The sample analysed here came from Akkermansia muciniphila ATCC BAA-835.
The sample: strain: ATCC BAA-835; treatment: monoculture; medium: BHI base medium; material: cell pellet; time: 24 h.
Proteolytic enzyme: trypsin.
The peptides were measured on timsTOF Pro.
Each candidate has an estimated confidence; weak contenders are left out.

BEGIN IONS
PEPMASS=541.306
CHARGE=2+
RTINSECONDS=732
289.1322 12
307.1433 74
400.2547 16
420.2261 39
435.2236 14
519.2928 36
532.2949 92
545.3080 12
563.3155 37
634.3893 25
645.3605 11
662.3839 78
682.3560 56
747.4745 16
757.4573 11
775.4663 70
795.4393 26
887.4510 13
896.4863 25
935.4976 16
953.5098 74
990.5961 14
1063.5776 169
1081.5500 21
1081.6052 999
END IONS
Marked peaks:
y2 +C(cam)K 307.1433
y3 +I 420.2261
y4 +V 519.2928
y5 +Y 682.3560
y6 +L 795.4393
y7 +T 896.4863
y8 +G 953.5098
b4 400.2547
b5 +Y 563.3155
b6 +V 662.3839
b7 +I 775.4663
b8 +C(cam) 935.4976
y2-H2O 289.1322
b5-H2O 545.3080
b6-NH3 645.3605
b7-H2O 757.4573
a6 634.3893
a7 747.4745
precursor-H2O^2 532.2949
precursor 1081.6052
internal-GTLY 435.2236
Potential peptides:
1. KGTLYVIC(cam)K (confident)
Mods: carbamidomethylation on C8
Elemental formula: C49H84N12O13S
Theoretical neutral mass: 1080.6002 Da
Bond coverage: 8 of 8
Species: Akkermansia muciniphila
Order taken from the database: none